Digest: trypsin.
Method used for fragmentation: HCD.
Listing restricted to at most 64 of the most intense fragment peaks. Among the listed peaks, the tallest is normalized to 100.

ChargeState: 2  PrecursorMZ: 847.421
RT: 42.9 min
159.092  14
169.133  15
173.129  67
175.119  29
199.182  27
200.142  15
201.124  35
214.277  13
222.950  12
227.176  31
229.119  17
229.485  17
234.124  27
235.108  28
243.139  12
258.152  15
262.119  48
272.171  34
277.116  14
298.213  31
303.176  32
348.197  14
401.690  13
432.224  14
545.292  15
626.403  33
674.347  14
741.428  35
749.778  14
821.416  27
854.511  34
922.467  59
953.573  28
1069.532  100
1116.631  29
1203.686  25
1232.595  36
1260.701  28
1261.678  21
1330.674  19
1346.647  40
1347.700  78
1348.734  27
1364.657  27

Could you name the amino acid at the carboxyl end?
Arginine, R.

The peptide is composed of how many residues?
It has 13 residues.

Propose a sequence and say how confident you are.
SLFNYFTFEIEQR (secure)

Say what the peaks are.
173.13: a2 | 175.12: y1 | 201.12: b2 | 303.18: y2 | 348.20: b3 | 432.22: y3 | 674.35: y5 | 821.42: y6 | 922.47: y7 | 1069.53: y8 | 1232.60: y9 | 1346.65: y10
Likely co-fragmented peptide: FSISGSYVLDQILPR, 2+, precursor 847.97. Ions: 235.11: b2 | 272.17: y2 | 626.40: y5 | 741.43: y6 | 854.51: y7 | 953.57: y8 | 1260.70: y11